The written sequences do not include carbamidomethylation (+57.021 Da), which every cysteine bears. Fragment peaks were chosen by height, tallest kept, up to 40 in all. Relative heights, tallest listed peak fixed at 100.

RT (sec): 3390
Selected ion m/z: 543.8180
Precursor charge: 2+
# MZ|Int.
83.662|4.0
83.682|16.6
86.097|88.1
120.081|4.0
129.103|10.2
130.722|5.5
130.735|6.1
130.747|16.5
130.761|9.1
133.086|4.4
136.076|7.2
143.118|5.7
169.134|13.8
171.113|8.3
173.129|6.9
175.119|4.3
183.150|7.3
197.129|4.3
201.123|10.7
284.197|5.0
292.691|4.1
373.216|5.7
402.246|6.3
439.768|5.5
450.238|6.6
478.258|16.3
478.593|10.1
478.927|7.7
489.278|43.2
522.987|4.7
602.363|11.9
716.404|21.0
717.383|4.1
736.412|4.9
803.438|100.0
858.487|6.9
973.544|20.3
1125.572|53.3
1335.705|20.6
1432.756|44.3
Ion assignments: 175.119 = y1 +R; 402.246 = y3 +QV; 489.278 = y4 +S; 602.363 = y5 +L; 716.404 = y6 +N; 803.438 = y7 +S; 973.544 = y9 +GI; 171.113 = b2 +LG; 284.197 = b3 +I; 143.118 = a2; 173.129 = internal-IS-CO; 201.123 = internal-IS; 86.097 = L/I immonium
Sequence: LGISNLSQVR
Confidence: 99%
Mods: none | Chemical formula: C46H83N15O15 | Theoretical neutral mass: 1085.6193 Da | Cleavages seen: 8 of 9 | Organism: Homo sapiens | Precursor neutral mass: 1085.621 Da
Further peaks fit a co-eluting peptide: PVPPLPEYGGKVRYG, charge 3, m/z 543.63; its peaks: 197.129 = b2; 736.412 = y7; 1125.572 = y10; 1335.705 = y12; 1432.756 = y13

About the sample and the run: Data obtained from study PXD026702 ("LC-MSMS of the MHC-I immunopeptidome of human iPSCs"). Organism(s): Homo sapiens. Protease digestion: not performed. Mass spectrometer: Q Exactive HF.